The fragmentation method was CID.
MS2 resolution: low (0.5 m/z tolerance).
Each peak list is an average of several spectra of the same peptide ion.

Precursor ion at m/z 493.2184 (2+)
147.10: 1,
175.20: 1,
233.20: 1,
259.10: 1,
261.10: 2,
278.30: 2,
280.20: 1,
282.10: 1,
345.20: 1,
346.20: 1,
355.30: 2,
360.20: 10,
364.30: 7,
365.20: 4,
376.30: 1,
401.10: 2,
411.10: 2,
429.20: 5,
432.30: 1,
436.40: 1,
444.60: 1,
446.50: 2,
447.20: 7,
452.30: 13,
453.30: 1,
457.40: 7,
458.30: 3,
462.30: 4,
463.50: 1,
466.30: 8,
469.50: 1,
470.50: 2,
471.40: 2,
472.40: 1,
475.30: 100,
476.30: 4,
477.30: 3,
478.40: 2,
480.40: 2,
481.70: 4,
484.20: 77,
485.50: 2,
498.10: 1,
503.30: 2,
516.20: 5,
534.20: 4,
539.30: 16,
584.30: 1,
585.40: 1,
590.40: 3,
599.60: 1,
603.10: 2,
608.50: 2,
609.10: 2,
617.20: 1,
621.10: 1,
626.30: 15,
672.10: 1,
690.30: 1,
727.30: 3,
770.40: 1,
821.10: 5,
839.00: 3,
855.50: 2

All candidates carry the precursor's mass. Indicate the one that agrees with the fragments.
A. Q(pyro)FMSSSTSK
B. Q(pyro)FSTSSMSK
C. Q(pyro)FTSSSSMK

It's C: Q(pyro)FTSSSSMK. Number of matched b and y ions: 6 for A, 12 for B and 14 for C.

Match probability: 99%
Identified fragments:
b(3) 360.20
y(7)++ 364.30
y(3) 365.20
b(4)-H2O 429.20
b(4) 447.20
y(4) 452.30
y(4) isotope 453.30
prec-H2O++ 484.20
b(5)-H2O 516.20
b(5) 534.20
y(5) 539.30
y(6) 626.30
y(7) 727.30